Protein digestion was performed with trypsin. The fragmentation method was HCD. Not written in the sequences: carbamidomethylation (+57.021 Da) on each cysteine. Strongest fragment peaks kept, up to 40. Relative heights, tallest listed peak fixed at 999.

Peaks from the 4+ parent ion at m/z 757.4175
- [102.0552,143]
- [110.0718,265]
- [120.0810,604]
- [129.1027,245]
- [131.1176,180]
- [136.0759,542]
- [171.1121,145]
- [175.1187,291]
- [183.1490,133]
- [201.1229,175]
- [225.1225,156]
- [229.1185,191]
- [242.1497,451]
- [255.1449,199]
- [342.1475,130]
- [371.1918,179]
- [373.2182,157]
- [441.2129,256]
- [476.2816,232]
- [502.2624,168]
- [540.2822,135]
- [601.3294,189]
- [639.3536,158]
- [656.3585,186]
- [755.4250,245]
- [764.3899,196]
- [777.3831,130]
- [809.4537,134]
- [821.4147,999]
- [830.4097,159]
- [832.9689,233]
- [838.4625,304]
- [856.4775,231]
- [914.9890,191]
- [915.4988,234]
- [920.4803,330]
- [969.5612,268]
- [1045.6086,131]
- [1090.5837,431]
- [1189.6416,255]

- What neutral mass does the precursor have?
  M = (m/z − 1.00728) × 4 = 3025.641 Da.

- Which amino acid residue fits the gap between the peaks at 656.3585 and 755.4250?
  They sit 99.0665 apart, and that matches valine (V) (residue mass 99.0684).

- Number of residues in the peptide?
  A total of 28 residues.

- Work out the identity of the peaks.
  imm E at 102.0552 | imm Y at 136.0759 | internal AV at 171.1121 | y(1) at 175.1187 | internal VT at 201.1229 | internal EV at 229.1185 | y(2)-NH3 at 255.1449 | internal PPM[Oxidation] at 342.1475 | y(3) at 373.2182 | internal PPM[Oxidation]V at 441.2129 | b(9)-H2O++ at 476.2816 | y(4) at 502.2624 | internal PPM[Oxidation]VV at 540.2822 | y(5) at 601.3294 | internal PPM[Oxidation]VVV at 639.3536 | b(6) at 656.3585 | b(7) at 755.4250 | y(6) at 764.3899 | y(7) at 821.4147 | b(8)-H2O at 838.4625 | b(8) at 856.4775 | y(17)++ at 915.4988 | y(8) at 920.4803 | b(9) at 969.5612 | y(10) at 1090.5837 | y(11) at 1189.6416

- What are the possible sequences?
  KEVVEAVTIVETPPM[Oxidation]VVVGIVGYVETPR
Confidence: high, 99%